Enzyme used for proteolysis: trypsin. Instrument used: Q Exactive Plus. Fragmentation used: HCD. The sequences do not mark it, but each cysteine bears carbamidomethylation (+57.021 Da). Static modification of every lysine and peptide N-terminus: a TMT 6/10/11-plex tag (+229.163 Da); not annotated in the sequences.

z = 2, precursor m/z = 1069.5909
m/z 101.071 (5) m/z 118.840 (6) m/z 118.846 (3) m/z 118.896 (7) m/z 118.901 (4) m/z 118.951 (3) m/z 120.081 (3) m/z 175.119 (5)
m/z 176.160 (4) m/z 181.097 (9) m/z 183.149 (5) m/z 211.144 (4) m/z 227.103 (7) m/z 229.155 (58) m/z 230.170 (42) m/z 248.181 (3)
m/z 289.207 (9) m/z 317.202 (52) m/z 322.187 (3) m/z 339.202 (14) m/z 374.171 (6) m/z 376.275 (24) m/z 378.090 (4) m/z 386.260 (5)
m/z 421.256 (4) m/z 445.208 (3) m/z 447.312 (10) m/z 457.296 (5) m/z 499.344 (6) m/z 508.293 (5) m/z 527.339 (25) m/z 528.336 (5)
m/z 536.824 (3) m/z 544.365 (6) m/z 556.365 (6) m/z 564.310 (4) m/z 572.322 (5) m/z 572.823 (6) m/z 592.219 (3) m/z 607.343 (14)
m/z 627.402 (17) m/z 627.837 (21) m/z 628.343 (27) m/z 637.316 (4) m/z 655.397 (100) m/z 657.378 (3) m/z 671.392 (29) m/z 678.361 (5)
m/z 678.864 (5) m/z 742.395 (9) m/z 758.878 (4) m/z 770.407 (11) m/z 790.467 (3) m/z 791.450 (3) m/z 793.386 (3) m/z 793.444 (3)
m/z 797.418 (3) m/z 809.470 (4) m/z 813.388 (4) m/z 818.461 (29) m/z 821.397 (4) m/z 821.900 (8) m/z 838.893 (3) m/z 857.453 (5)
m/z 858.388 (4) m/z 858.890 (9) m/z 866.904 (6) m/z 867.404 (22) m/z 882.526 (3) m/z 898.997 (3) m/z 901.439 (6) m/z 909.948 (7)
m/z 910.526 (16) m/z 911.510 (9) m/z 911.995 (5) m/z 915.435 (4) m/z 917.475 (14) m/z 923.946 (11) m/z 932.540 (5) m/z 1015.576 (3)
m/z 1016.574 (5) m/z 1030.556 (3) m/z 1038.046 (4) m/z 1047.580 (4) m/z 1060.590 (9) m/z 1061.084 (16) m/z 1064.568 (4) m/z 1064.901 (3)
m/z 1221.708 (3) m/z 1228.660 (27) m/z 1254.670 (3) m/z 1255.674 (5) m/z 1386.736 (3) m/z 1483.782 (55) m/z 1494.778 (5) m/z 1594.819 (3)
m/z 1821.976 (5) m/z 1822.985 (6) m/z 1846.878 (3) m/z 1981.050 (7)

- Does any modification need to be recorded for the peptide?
  The answer is no.

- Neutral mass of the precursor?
  2137.167 Da, obtained as 2 × (m/z − 1.00728).

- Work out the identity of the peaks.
  y1 +K 376.275; y2 +A 447.312; y3 +C 607.343; y4 +Y 770.407; y5 +F 917.475; y6 +I 1030.556; y8 +PT 1228.660; y10 +GT 1386.736; y11 +P 1483.782; y11++ 742.395; y14 +PLQ 1821.976; b1 +S 317.202; b3 +PL 527.339; b4 +Q 655.397; b6 +PG 809.470; b7 +T 910.526; b10 +PTI 1221.708; y12-NH3 1594.819; y12-H2O++ 797.418; a1 289.207; a2 386.260; a3 499.344; a4 627.402; a7 882.526; p-H2O++ 1060.590; p-NH3++ 1061.084; int(PL-CO) 183.149; int(PL) 211.144; int(PLQ) 339.202; imm(Q) 101.071; imm(F) 120.081; whole tag 230.170; y14 isotope 1822.985

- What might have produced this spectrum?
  {"SPLQPGTPTIFYCAK": "almost certain, 99%"}

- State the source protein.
  Sulfurtransferase (DQK91_03930, A0A6P1ZP91), residues 63 to 77.

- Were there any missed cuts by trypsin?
  The peptide contains none.

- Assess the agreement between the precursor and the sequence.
  Theoretical m/z 1069.5896; mass error +1.2 ppm.